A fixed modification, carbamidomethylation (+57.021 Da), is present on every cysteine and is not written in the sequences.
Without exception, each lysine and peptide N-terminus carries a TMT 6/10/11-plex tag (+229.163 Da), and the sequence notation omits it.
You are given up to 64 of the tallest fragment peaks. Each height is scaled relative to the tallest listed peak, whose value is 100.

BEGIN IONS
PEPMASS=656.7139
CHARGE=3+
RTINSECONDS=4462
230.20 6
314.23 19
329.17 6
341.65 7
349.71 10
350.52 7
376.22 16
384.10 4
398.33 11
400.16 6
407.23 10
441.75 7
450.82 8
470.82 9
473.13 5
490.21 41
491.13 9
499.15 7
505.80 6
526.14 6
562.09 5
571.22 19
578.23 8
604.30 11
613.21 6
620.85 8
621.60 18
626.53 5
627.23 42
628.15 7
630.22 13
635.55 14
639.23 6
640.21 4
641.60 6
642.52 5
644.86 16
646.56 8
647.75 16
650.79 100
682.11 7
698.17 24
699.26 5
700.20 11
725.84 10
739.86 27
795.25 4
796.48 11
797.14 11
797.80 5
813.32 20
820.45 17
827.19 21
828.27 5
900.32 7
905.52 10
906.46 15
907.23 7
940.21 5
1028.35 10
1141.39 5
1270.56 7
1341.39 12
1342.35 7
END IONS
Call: VAVNSLSQLEAHNK [very strong]
Modifications: only the fixed ones
Formula: C80[13C]8H148N22[15N]2O26
Theoretical neutral mass: 1967.1206 Da
Share of listed intensity explained: 71%
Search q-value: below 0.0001
Stretches of unproven order: none
Peak labels:
ion	m/z
y3++	314.23
b1	329.17
y4++	349.71
y1	376.22
b2	400.16
b6++	407.23
b7-H2O++	441.75
b7++	450.82
y6++	470.82
y2-NH3	473.13
y2	490.21
y2 13C	491.13
b3	499.15
b8-H2O++	505.80
b9-H2O++	562.09
b9++	571.22
y8++	578.23
b4	613.21
y3	627.23
y3 13C	628.15
b10++	635.55
precursor-H2O+++	650.79
y4	698.17
y4 13C	699.26
b5	700.20
b12++	739.86
b6-H2O	795.25
b13++	797.14
b6	813.32
y13++	820.45
y5	827.19
y5 13C	828.27
b7	900.32
y6	940.21
b8	1028.35
b9	1141.39
b10	1270.56
b11	1341.39
b11 13C	1342.35

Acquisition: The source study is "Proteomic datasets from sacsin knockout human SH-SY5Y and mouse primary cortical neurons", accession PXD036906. Organism(s): Mus musculus. The enzyme used for digestion was trypsin. Fragment ions were generated by CID. MS2 resolution: low (0.5 m/z tolerance).